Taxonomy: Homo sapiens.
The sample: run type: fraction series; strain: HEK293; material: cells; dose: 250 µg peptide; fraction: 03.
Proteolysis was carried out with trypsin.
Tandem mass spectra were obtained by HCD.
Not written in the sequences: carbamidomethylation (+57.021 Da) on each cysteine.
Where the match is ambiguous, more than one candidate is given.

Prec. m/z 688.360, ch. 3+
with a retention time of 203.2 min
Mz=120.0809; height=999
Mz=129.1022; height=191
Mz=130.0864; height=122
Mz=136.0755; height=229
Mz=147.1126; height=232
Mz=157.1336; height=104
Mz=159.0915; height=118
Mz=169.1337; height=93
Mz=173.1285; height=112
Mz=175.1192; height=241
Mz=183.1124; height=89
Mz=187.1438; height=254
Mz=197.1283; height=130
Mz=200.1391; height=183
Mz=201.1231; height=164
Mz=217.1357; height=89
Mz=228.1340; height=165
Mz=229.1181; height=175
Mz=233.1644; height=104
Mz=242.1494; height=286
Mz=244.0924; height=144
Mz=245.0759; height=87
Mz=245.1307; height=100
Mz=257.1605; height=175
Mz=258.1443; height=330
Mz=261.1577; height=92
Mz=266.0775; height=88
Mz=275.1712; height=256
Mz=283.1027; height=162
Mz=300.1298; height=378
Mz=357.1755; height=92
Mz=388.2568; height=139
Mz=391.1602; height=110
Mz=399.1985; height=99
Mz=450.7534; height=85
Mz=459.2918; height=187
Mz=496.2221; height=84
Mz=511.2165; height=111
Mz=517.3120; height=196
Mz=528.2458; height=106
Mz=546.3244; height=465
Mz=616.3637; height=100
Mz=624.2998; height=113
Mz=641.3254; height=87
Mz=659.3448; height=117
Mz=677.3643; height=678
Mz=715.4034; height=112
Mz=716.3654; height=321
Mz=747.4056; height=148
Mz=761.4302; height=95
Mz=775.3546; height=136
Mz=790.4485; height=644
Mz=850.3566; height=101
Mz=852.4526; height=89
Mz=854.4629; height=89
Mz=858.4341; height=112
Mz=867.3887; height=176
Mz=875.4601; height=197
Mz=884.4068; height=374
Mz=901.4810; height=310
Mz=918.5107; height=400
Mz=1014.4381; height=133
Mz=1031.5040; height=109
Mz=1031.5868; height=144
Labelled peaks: 120.0809 (Imm-F) | 129.1022 (y1-H2O) | 130.0864 (y1-NH3) | 147.1126 (y1) | 200.1391 (internal QV-CO) | 201.1231 (internal VE-CO) | 217.1357 (internal LM-CO) | 228.1340 (internal QV) | 229.1181 (internal VE) | 233.1644 (internal FL-CO) | 242.1494 (internal LQ) | 244.0924 (internal NE) | 245.1307 (internal LM) | 257.1605 (y2-H2O) | 258.1443 (y2-NH3) | 261.1577 (internal FL) | 275.1712 (y2) | 283.1027 (b3-NH3) | 300.1298 (b3) | 357.1755 (internal QVE) | 388.2568 (y3) | 391.1602 (internal NEF) | 399.1985 (b4) | 450.7534 (y8-H2O(2+)) | 459.2918 (y4) | 511.2165 (b5-NH3) | 528.2458 (b5) | 546.3244 (y5) | 624.2998 (b6-NH3) | 641.3254 (b6) | 677.3643 (y6) | 790.4485 (y7) | 867.3887 (b8-NH3) | 884.4068 (b8) | 901.4810 (y8-NH3) | 918.5107 (y8) | 1031.5868 (y9)
Putative peptide: NGQVELNEFLQLMSAIQK selected as M+1
Match confidence: high, 90%
Mods: none; Chemical formula: C90H148N24O29S; Share of listed intensity explained: 70%; Taxon: Homo sapiens; Observed mass: 2062.058 Da (M+1 peak); Residues whose order the peaks leave open: N1-Q3, N7-E8